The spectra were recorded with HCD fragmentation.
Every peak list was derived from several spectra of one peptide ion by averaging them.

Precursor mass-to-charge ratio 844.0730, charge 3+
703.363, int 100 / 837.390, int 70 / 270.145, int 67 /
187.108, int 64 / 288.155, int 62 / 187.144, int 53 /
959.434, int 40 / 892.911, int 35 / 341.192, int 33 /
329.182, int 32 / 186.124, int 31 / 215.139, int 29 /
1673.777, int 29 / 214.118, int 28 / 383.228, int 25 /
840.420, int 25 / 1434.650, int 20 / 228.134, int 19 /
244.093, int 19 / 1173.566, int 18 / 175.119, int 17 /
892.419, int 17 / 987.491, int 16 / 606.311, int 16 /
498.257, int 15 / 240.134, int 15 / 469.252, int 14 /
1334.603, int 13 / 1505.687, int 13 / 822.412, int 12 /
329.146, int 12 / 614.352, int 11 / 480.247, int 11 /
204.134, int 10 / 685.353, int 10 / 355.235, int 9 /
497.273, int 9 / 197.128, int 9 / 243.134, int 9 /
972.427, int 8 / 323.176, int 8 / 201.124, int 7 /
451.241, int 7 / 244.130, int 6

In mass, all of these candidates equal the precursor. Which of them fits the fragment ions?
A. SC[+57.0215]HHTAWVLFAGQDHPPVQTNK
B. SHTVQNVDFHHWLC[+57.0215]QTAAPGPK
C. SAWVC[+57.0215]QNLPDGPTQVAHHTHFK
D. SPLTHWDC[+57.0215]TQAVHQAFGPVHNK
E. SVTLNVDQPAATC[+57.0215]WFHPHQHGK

Which one? E, SVTLNVDQPAATC[+57.0215]WFHPHQHGK. b and y ions that find a matching peak: 0 for A, 0 for B, 1 for C, 3 for D and 15 for E.

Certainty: almost certain
Ions assigned: 204.134 (y2), 341.192 (y3), 469.252 (y4), 606.311 (y5), 703.363 (y6), 840.420 (y7), 987.491 (y8), 1173.566 (y9), 1434.650 (y11), 1505.687 (y12), 1673.777 (y14), 837.390 (y14++), 187.108 (b2), 288.155 (b3), 614.352 (b6), 186.124 (y2-H2O), 451.241 (y4-H2O), 892.419 (y15-H2O++), 892.911 (y15-NH3++), 270.145 (b3-H2O), 383.228 (b4-H2O), 497.273 (b5-H2O), 498.257 (b5-NH3), 187.144 (internal TL-CO), 197.128 (internal TL-H2O), 201.124 (internal VT), 214.118 (internal NV), 215.139 (internal TL), 228.134 (internal LN), 240.134 (internal PAA), 244.093 (internal DQ), 244.130 (internal AAT), 329.146 (internal NVD), 329.182 (internal TLN)